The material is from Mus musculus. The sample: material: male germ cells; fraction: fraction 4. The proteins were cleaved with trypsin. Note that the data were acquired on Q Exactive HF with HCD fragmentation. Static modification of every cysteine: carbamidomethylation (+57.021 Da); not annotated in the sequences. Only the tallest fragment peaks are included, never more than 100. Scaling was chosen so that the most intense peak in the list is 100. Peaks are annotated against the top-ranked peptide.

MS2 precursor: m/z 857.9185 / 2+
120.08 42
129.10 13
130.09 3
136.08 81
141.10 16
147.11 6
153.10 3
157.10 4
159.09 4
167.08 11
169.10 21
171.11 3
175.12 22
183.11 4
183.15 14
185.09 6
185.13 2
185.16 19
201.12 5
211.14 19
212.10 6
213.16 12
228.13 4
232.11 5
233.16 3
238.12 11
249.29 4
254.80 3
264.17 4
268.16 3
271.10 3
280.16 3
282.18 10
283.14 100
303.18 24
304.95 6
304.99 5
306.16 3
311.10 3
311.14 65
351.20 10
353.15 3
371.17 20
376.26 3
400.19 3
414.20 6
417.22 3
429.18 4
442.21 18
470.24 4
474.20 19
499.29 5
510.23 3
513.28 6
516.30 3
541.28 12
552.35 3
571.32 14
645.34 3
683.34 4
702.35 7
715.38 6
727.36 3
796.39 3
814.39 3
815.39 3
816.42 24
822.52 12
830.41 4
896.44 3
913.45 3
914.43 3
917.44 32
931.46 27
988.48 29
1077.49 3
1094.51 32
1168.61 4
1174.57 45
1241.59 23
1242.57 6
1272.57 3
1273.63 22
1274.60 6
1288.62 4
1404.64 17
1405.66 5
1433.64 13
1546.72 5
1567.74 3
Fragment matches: y(1) +R at 175.12; y(2) +M at 306.16; y(5) +PEI at 645.34; y(6) +G at 702.35; y(7) +Q at 830.41; y(8) +S at 917.44; y(9) +A at 988.48; y(10) +W at 1174.57; y(11) +V at 1273.63; y(12) +C at 1433.64; y(13) +L at 1546.72; b(2) +AP at 169.10; b(3) +L at 282.18; b(4) +C at 442.21; b(5) +V at 541.28; b(6) +W at 727.36; b(3)-H2O at 264.17; a(2) at 141.10; a(5) at 513.28; internal-PLC at 371.17; internal-PLCV at 470.24; Imm-W at 159.09
Leading candidate: APLCVWASQGPEIMR (prob. 99%)
PTMs: only the fixed ones
Molecular formula: C75H119N21O21S2
Monoisotopic mass: 1713.8331 Da
Error: -6.2 ppm
Matched intensity: 28%
Backbone bonds with an ion: 11 of 14
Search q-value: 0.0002
Stretches of unproven order: A1-P2, P11-I13